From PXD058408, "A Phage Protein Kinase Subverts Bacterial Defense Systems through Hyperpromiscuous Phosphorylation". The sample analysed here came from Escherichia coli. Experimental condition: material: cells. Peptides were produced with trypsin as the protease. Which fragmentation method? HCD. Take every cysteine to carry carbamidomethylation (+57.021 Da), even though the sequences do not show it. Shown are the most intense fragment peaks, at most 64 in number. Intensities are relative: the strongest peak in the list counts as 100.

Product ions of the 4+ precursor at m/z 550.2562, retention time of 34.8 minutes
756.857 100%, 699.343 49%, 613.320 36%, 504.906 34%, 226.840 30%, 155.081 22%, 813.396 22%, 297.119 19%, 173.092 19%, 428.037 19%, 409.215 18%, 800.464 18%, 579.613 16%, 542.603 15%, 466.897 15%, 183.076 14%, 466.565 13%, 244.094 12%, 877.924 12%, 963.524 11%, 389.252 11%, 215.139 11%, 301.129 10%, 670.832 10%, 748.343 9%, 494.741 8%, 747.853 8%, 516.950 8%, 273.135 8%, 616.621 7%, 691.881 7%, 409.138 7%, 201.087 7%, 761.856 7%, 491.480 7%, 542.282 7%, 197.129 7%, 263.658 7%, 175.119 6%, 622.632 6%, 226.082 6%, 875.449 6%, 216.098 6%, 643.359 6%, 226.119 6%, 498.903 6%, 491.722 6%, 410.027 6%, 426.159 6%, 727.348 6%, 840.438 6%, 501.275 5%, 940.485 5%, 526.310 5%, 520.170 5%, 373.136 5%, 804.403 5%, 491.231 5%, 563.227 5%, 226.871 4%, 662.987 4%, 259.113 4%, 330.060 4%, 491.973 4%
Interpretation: EANEEIDGDERPETSHLTR
Probability correct: 0.99
PTMs: none
Chemical formula: C88H140N28O38
Theoretical neutral mass: 2196.9883 Da
Precursor mass error: +3.3 ppm
Matched intensity: 63%
Cleavages seen: 11 of 18
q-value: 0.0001
Order not fixed by the main ion series: E1-A2, N3-E4, E10-R11, P12-S15, L17-T18
Interpreted peaks: 175.119 = y1; 389.252 = y3; 526.310 = y4; 263.658 = y4++; 940.485 = y8; 613.320 = y10++; 409.215 = y10+++; 670.832 = y11++; 699.343 = y12++; 466.565 = y12+++; 756.857 = y13++; 504.906 = y13+++; 813.396 = y14++; 542.603 = y14+++; 877.924 = y15++; 201.087 = b2; 747.853 = y13-H2O++; 748.343 = y13-NH3++; 804.403 = y14-H2O++; 183.076 = b2-H2O; 297.119 = b3-H2O; 426.159 = b4-H2O; 173.092 = a2; 197.129 = int LT-H2O; 215.139 = int LT; 216.098 = int NE-CO; 226.082 = int NE-H2O; 244.094 = int NE; 373.136 = int NEE; 466.897 = y12+++ isotope
Probable co-eluting peptide: HYGALQGLNK/2 at m/z 550.80, with 301.129 = b2; 727.348 = b7; 800.464 = y8; 840.438 = b8; 963.524 = y9